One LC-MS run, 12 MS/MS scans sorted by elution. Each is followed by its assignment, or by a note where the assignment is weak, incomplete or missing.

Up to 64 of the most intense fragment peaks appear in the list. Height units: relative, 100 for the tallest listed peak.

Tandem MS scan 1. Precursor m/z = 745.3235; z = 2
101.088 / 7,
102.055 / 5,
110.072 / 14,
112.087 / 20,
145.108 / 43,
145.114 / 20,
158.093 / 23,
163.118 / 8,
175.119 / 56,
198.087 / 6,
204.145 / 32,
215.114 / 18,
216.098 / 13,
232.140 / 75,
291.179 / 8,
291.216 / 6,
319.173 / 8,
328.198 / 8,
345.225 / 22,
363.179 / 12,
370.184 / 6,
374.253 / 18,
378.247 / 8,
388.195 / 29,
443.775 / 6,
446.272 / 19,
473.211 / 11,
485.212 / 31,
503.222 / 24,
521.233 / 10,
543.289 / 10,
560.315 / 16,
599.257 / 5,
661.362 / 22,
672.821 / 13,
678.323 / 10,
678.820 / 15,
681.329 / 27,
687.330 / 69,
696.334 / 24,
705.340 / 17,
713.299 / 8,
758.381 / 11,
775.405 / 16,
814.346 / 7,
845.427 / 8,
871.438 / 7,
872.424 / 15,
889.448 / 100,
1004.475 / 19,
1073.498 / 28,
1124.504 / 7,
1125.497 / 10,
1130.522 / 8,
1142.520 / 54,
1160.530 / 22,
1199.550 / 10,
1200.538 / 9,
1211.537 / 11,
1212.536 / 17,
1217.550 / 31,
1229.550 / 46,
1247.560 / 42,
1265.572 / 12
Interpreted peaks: y1 at 175.119; y3 at 345.225; y4 at 446.272; y5 at 560.315; y6 at 661.362; y7 at 775.405; y8 at 889.448; y9 at 1004.475; b1 at 232.140; b2 at 319.173; y1-NH3 at 158.093; y2-NH3 at 215.114; y3-NH3 at 328.198; y5-NH3 at 543.289; y7-NH3 at 758.381; y8-H2O at 871.438; y8-NH3 at 872.424; y10-H3PO4 at 1073.498; b3-H3PO4 at 388.195; b4-H3PO4 at 503.222; b10-H3PO4 at 1160.530; b11-H3PO4 at 1217.550; a1 at 204.145; a2 at 291.179; p-H3PO4 2+ at 696.334; internal-NT-H2O at 198.087; internal-NT at 216.098; imm. R-NH3 at 112.087; cleaved tag at 145.108
Hits:
- [+144.1021]-SSS[+79.9663]DNNTNTLGR (prob. 0.99)

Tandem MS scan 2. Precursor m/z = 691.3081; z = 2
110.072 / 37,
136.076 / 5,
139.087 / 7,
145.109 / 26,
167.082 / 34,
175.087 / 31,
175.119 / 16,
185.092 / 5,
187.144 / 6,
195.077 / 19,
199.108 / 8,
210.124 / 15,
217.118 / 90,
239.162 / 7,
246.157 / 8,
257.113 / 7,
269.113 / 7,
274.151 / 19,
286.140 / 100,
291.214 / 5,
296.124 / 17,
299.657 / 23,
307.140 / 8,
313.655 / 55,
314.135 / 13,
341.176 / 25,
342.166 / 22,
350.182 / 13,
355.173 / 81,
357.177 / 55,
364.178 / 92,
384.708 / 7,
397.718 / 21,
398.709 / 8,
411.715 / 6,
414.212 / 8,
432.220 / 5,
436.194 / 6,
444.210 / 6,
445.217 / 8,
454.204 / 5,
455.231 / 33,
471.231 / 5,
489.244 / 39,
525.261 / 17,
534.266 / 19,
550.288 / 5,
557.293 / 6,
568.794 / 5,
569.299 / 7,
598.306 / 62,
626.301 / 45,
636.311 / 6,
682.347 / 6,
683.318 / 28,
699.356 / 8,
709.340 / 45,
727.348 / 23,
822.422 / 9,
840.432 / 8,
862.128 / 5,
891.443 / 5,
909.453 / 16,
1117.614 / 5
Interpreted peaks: y2 at 217.118; b1 at 274.151; b3 at 432.220; b4 at 489.244; b5 at 626.301; b6 at 727.348; b6 2+ at 364.178; b7 at 840.432; y2-H2O at 199.108; y3-H2O at 286.140; y4-H2O at 357.177; y5-H3PO4 at 444.210; y6-H3PO4 at 557.293; b3-H2O at 414.212; b4-H2O at 471.231; b6-H2O at 709.340; b6-H2O 2+ at 355.173; b7-H2O at 822.422; b7-H2O 2+ at 411.715; b8-H3PO4 at 909.453; b8-H3PO4 2+ at 455.231; b10-H3PO4 2+ at 534.266; a1 at 246.157; a5 at 598.306; a6 at 699.356; internal-SP-H2O at 167.082; internal-SP at 185.092; imm. H at 110.072; cleaved tag at 145.109
Hits:
- [+144.1021]-EGTGHTLS[+79.9663]ASPT (prob. 0.70)
- [+144.1021]-EGTGHTLSAS[+79.9663]PT (prob. 0.30)
Positional isomers that this scan does not fully resolve.

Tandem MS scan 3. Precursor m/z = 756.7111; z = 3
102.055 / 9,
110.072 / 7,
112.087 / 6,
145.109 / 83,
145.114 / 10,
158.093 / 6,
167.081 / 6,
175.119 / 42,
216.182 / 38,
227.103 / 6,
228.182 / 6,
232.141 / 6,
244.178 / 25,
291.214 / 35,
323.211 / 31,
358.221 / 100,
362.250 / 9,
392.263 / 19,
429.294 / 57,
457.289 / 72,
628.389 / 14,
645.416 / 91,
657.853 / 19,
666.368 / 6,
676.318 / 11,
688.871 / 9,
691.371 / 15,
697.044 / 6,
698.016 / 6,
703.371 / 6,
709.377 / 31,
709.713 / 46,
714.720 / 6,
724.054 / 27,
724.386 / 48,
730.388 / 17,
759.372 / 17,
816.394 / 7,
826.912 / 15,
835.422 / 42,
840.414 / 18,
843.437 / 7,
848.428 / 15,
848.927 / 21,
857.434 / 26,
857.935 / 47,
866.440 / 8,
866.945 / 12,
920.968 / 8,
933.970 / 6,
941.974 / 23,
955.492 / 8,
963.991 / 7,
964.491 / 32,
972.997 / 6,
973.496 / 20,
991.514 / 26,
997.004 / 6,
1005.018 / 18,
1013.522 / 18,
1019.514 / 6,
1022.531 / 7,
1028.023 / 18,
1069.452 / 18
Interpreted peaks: y1 at 291.214; y2 at 392.263; y4 at 645.416; y4 2+ at 323.211; b1 at 244.178; b2 at 358.221; b3 at 457.289; y4-NH3 at 628.389; y14-H3PO4 2+ at 857.434; y16-H3PO4 2+ at 963.991; a1 at 216.182; a3 at 429.294; p-H3PO4 3+ at 724.054; imm. E at 102.055; imm. R-NH3 at 112.087; cleaved tag at 145.109; p-H3PO4 3+ isotope at 724.386; y14-H3PO4 2+ isotope at 857.935
Hits:
- [+144.1021]-VNVPEESRNGETS[+79.9663]PRTK[+144.1021] (prob. 0.85)

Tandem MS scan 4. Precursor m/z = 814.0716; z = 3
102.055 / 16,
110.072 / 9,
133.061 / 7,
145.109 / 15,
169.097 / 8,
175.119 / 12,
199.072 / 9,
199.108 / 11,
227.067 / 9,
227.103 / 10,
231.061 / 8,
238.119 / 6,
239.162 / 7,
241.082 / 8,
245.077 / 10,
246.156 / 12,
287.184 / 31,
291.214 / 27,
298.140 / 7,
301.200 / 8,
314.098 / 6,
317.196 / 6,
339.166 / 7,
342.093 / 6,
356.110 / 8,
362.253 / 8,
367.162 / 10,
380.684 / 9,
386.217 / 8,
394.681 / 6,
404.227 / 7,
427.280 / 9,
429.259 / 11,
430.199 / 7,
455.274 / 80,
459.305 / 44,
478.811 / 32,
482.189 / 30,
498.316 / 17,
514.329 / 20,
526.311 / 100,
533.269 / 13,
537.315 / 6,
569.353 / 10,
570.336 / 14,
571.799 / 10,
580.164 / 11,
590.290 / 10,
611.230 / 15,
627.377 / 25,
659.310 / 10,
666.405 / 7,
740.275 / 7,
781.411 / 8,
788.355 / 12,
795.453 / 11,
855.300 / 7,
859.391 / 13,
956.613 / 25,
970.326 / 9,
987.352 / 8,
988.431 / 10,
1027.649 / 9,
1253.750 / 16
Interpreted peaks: y1 at 291.214; y2 at 362.253; y3 at 459.305; y6 at 956.613; y6 2+ at 478.811; y7 at 1027.649; y7 2+ at 514.329; y9 at 1253.750; y9 2+ at 627.377; b1 at 246.156; b2 at 317.196; b3 at 404.227; b4 at 533.269; b5 at 590.290; y4-H2O at 569.353; y4-NH3 at 570.336; b3-H2O at 386.217; b6-H3PO4 at 659.310; b7-H3PO4 at 788.355; b8-H3PO4 at 859.391; b9-H3PO4 at 988.431; p-H3PO4 3+ at 781.411; internal-PEA at 298.140; internal-PK[+144.1021]Q at 498.316; internal-PK[+144.1021]QPA at 666.405; internal-PEAPK[+144.1021]Q at 795.453; imm. E at 102.055; cleaved tag at 145.109
Hits:
- [+144.1021]-TASEGS[+79.9663]EAETPEAPK[+144.1021]QPAK[+144.1021] (prob. 0.99)

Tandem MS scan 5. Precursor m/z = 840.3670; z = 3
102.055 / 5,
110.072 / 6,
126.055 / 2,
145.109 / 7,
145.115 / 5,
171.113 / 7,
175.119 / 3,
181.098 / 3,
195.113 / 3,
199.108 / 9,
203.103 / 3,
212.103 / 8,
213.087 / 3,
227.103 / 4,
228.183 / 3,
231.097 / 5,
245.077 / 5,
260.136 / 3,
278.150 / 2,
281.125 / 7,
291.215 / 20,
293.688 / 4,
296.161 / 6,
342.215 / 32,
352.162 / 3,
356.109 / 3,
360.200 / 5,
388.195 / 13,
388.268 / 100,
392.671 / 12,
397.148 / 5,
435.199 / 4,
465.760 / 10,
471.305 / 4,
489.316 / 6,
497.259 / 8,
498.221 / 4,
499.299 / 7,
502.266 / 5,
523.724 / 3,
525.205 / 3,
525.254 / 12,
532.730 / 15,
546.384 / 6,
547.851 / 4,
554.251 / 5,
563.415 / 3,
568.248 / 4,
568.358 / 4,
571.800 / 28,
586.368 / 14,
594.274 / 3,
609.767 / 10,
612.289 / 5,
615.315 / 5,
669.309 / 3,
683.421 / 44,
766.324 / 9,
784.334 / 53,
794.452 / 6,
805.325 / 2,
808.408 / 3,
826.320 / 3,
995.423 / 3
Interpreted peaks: y1 at 291.215; y2 at 388.268; y3 at 489.316; y4 at 586.368; y4 2+ at 293.688; y5 at 683.421; y5 2+ at 342.215; b1 at 260.136; b3 at 388.195; b4 at 525.254; b5 at 612.289; b6 at 669.309; b7 at 784.334; b7 2+ at 392.671; b9 at 995.423; b9 2+ at 498.221; y3-H2O at 471.305; y4-H2O at 568.358; y6-H2O at 794.452; b5-H2O at 594.274; b7-H2O at 766.324; b10-H3PO4 2+ at 532.730; b11-H3PO4 2+ at 568.248; b15-H3PO4 2+ at 805.325; a3 at 360.200; a4 at 497.259; internal-PT-CO at 171.113; internal-PT-H2O at 181.098; internal-PP at 195.113; internal-PT at 199.108; internal-TE-CO at 203.103; internal-PN at 212.103; internal-DP at 213.087; internal-EP at 227.103; internal-TE at 231.097; internal-ED at 245.077; internal-PPT-H2O at 278.150; internal-PPT at 296.161; internal-HSGD at 397.148; imm. E at 102.055; imm. H at 110.072; cleaved tag at 145.109
Hits:
- [+144.1021]-DGAHSGDPNS[+79.9663]ATEEDEPPTPK[+144.1021] (prob. 0.99)

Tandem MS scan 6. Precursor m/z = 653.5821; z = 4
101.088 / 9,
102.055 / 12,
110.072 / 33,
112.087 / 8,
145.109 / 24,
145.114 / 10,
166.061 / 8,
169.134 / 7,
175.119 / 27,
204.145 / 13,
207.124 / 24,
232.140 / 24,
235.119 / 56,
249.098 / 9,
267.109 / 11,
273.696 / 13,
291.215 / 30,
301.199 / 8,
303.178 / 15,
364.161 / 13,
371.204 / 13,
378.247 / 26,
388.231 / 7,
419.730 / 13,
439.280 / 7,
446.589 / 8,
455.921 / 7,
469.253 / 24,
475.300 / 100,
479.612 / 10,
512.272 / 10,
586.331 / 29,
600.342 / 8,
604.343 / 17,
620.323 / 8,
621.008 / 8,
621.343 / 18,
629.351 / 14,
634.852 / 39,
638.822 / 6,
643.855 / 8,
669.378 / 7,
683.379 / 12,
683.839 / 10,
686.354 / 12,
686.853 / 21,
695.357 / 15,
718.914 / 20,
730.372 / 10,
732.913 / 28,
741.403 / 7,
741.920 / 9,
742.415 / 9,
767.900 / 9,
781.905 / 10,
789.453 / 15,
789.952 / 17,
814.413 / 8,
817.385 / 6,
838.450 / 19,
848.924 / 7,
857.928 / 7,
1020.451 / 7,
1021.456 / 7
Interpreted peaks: y1 at 291.215; y2 at 378.247; y3 at 475.300; y4 at 604.343; y5 at 741.403; y5 2+ at 371.204; y6 at 838.450; y6 2+ at 419.730; y4-H2O at 586.331; b9-H3PO4 2+ at 600.342; b10-H3PO4 2+ at 683.839; b12-H3PO4 2+ at 781.905; internal-PHE at 364.161; imm. E at 102.055; imm. H at 110.072; imm. R-NH3 at 112.087; cleaved tag at 145.109
Hits:
- [+144.1021]-VRANS[+79.9663]K[+144.1021]SEGS[+79.9663]PVLPHEPSK[+144.1021] (prob. 0.50)
- [+144.1021]-VRANSK[+144.1021]S[+79.9663]EGS[+79.9663]PVLPHEPSK[+144.1021] (prob. 0.50)
Positional isomers that this scan does not fully resolve.

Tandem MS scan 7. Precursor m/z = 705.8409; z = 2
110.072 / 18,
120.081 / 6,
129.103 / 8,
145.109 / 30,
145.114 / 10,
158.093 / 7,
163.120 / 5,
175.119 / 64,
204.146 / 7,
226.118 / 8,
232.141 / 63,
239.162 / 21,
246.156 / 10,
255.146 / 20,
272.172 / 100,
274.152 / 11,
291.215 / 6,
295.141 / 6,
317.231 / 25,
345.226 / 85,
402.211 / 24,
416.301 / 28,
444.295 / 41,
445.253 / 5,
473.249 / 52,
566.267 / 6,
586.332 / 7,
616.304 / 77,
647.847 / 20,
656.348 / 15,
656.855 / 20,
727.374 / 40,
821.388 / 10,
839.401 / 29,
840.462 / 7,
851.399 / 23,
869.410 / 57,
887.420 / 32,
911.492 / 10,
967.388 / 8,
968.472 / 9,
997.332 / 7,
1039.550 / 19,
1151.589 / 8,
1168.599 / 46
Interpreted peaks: y1 at 175.119; y2 at 272.172; b1 at 274.152; b2 at 402.211; b3 at 473.249; b4 at 586.332; y1-NH3 at 158.093; y2-NH3 at 255.146; y7-H3PO4 at 727.374; y8-H3PO4 at 840.462; y9-H3PO4 at 911.492; y10-H3PO4 at 1039.550; a1 at 246.156; a3 at 445.253; p-H3PO4 2+ at 656.855; cleaved tag at 145.109
Hits:
- [+144.1021]-EQAIS[+79.9663]AVSEPR (prob. 0.65)
- [+144.1021]-EQAISAVS[+79.9663]EPR (prob. 0.35)
Positional isomers that this scan does not fully resolve.

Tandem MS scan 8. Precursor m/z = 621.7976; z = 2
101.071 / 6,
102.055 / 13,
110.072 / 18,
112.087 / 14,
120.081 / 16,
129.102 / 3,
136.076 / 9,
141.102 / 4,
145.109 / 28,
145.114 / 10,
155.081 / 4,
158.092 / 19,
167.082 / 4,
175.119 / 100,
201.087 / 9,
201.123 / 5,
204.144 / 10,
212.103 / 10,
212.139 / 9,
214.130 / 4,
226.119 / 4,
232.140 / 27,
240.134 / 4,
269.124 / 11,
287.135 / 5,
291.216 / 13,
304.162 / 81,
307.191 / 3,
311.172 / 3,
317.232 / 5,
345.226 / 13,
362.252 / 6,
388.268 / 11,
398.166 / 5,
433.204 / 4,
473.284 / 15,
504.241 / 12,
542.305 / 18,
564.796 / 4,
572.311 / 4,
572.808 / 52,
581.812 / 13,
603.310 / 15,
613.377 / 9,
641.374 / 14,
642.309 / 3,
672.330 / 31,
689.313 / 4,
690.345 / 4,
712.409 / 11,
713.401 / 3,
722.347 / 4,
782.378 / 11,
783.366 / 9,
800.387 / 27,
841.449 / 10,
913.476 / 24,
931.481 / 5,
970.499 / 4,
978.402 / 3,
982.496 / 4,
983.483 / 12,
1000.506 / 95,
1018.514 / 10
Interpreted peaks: y1 at 175.119; y2 at 304.162; y3 at 433.204; y4 at 504.241; y5 at 603.310; b1 at 232.140; b2 at 345.226; b3 at 473.284; y1-NH3 at 158.092; y2-NH3 at 287.135; y6-H3PO4 at 672.330; y7-H3PO4 at 800.387; y8-H3PO4 at 913.476; b4-H3PO4 at 542.305; b5-H3PO4 at 641.374; b6-H3PO4 at 712.409; b7-H3PO4 at 841.449; b8-H3PO4 at 970.499; a1 at 204.144; a2 at 317.232; p-H3PO4 2+ at 572.808; internal-AE at 201.087; imm. Q at 101.071; imm. E at 102.055; imm. R-NH3 at 112.087; cleaved tag at 145.109
Hits:
- [+144.1021]-SLQS[+79.9663]VAEER (prob. 0.99)

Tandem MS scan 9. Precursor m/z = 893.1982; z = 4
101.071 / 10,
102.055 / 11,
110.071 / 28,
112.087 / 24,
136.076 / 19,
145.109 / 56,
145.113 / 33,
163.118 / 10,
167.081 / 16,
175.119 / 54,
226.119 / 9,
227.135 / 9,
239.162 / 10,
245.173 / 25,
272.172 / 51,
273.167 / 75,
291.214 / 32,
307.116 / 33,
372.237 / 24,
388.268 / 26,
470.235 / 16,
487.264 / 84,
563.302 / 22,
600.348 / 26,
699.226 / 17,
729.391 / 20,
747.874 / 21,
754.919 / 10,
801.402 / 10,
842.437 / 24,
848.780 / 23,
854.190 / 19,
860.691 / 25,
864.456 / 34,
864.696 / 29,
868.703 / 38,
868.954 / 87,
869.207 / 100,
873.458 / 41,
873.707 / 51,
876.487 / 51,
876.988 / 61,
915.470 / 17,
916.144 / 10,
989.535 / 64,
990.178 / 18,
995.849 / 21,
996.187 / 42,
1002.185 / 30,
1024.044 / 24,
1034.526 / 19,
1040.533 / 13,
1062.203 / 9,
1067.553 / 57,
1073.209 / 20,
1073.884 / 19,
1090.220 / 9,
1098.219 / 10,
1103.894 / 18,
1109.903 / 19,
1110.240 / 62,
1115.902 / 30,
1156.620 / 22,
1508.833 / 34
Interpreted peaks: y1 at 175.119; y2 at 272.172; y8 at 1156.620; y12 at 1508.833; y12 2+ at 754.919; y14 2+ at 876.487; y16 2+ at 989.535; b1 at 273.167; b2 at 372.237; b3 at 487.264; b4 at 600.348; b5 at 729.391; y17-H3PO4 2+ at 1024.044; b3-NH3 at 470.235; b12-H3PO4 2+ at 747.874; a1 at 245.173; p-H3PO4 4+ at 868.703; imm. Q at 101.071; imm. E at 102.055; imm. R-NH3 at 112.087; imm. Y at 136.076; cleaved tag at 145.109; p-H3PO4 4+ isotope at 868.954; p-H3PO4 4+ 2nd isotope at 869.207; y14 2+ isotope at 876.988
Hits:
- [+144.1021]-QVDLESNPQNRS[+79.9663]PESRPGVVYSNTK[+144.1021]FPR (prob. 0.85)

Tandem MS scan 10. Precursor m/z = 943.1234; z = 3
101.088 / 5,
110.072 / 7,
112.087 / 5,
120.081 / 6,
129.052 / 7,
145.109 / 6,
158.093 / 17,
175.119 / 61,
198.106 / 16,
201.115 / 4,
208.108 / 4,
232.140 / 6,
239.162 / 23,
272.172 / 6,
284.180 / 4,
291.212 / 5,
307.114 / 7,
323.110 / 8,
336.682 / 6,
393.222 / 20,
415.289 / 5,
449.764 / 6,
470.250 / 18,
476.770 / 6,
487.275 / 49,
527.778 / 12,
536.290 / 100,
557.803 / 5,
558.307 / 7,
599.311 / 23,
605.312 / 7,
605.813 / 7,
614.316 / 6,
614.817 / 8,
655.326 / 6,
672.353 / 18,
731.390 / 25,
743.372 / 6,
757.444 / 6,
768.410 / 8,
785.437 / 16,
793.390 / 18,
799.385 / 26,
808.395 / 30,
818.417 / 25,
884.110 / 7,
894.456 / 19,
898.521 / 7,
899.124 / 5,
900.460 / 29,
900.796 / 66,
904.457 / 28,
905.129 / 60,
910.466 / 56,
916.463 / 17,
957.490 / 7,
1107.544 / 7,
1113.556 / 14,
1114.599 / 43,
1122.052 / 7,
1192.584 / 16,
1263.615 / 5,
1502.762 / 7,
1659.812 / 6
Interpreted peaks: y1 at 175.119; y6 at 731.390; y7 at 818.417; y9 2+ at 536.290; b3 at 487.275; b4 at 558.307; b5 at 672.353; b5 2+ at 336.682; b6 at 785.437; b6 2+ at 393.222; b7 at 898.521; b7 2+ at 449.764; b9 at 1114.599; b9 2+ at 557.803; b13 at 1502.762; y1-NH3 at 158.093; y8-NH3 at 957.490; y9-NH3 2+ at 527.778; y11-H3PO4 2+ at 614.316; y15-H3PO4 2+ at 808.395; y21-H3PO4 2+ at 1122.052; b3-NH3 at 470.250; b5-NH3 at 655.326; b6-NH3 at 768.410; b10-H2O 2+ at 599.311; b13-NH3 2+ at 743.372; a6 at 757.444; p-H3PO4 3+ at 910.466; imm. R-NH3 at 112.087; cleaved tag at 145.109; y11-H3PO4 2+ isotope at 614.817
Hits:
- [+144.1021]-RADANLLTDTGTESS[+79.9663]PRSPVC[+57.0215]SLR (prob. 0.85)

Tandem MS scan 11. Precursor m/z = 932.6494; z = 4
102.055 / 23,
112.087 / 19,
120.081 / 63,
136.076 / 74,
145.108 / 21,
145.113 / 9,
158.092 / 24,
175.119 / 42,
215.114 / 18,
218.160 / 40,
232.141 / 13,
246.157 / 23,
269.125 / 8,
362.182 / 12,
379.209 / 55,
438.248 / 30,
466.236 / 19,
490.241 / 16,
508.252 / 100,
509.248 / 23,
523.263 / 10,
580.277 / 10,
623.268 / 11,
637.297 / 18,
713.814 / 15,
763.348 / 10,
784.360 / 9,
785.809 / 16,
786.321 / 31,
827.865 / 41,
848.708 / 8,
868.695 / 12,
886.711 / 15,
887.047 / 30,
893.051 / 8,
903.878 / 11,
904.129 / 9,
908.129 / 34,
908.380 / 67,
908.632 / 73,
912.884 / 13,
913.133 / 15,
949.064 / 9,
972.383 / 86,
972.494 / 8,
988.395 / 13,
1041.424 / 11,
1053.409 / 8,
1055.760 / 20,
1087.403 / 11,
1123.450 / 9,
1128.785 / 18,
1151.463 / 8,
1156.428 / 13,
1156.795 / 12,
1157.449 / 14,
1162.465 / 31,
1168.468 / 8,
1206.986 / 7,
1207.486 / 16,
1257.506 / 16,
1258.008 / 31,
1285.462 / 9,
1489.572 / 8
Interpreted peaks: y1 at 175.119; y2 at 232.141; y3 at 379.209; y4 at 508.252; y5 at 623.268; y8 at 972.383; y18 2+ at 1151.463; b1 at 246.157; b3 at 466.236; b4 at 523.263; b5 at 580.277; b6 at 637.297; b7 at 784.360; b12 2+ at 713.814; b13 2+ at 763.348; b14 2+ at 827.865; y1-NH3 at 158.092; y2-NH3 at 215.114; y3-NH3 at 362.182; y4-H2O at 490.241; y10-H3PO4 at 1156.428; y13-H3PO4 2+ at 785.809; y16-H3PO4 2+ at 988.395; a1 at 218.160; a3 at 438.248; p-H3PO4 4+ at 908.129; imm. E at 102.055; imm. R-NH3 at 112.087; imm. F at 120.081; imm. Y at 136.076; cleaved tag at 145.108; p-H3PO4 4+ isotope at 908.380; p-H3PO4 4+ 2nd isotope at 908.632
Hits:
- [+144.1021]-TGYGGGFNERENVEYIEREES[+79.9663]DGEYDEFGR (prob. 0.80)
- [+144.1021]-TGYGGGFNERENVEY[+79.9663]IEREESDGEYDEFGR (prob. 0.10)
Positional isomers that this scan does not fully resolve.

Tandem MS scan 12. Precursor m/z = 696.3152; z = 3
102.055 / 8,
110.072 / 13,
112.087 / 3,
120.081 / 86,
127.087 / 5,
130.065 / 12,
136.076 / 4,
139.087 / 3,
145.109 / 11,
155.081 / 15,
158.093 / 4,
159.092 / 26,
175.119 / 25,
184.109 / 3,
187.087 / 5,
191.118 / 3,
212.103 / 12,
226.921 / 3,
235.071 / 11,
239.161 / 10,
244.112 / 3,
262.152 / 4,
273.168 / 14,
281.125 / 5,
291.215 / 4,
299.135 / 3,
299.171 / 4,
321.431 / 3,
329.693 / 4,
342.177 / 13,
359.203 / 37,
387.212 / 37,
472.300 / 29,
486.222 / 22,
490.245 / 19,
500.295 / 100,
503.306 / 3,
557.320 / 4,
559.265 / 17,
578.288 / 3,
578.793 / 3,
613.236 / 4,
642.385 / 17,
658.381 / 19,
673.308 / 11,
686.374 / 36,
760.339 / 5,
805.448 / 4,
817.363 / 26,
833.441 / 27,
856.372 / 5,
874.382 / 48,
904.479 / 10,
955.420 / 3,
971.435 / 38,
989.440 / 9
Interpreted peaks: y1 at 175.119; y2 at 262.152; y3 at 359.203; y4 at 490.245; b1 at 273.168; b2 at 387.212; b3 at 500.295; b4 at 686.374; b5 at 833.441; b6 at 904.479; y1-NH3 at 158.093; y3-NH3 at 342.177; y5-H3PO4 at 559.265; y6-H3PO4 at 673.308; y7-H3PO4 at 760.339; y8-H3PO4 at 817.363; y9-H3PO4 at 874.382; y10-H3PO4 at 971.435; y10-H3PO4 2+ at 486.222; a3 at 472.300; a4 at 658.381; a5 at 805.448; internal-PG-CO at 127.087; internal-PG at 155.081; internal-NP-CO at 184.109; internal-NP at 212.103; internal-PGGS at 299.135; imm. R-NH3 at 112.087; imm. F at 120.081; imm. W at 159.092; cleaved tag at 145.109
Hits:
- [+144.1021]-QNLWFANPGGSNS[+79.9663]MPSR (prob. 0.98)

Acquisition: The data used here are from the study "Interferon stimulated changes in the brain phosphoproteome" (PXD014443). The sample derives from Mus musculus. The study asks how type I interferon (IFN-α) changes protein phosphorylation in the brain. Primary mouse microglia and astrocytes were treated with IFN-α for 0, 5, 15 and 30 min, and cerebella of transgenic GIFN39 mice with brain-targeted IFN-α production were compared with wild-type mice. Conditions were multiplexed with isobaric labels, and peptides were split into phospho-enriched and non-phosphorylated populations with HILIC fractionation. Recorded for this sample: material: primary astrocytes; extract: singly phosphorylated peptides; fraction: 2. Peptides were generated by digestion with trypsin. Source instrument: Q Exactive.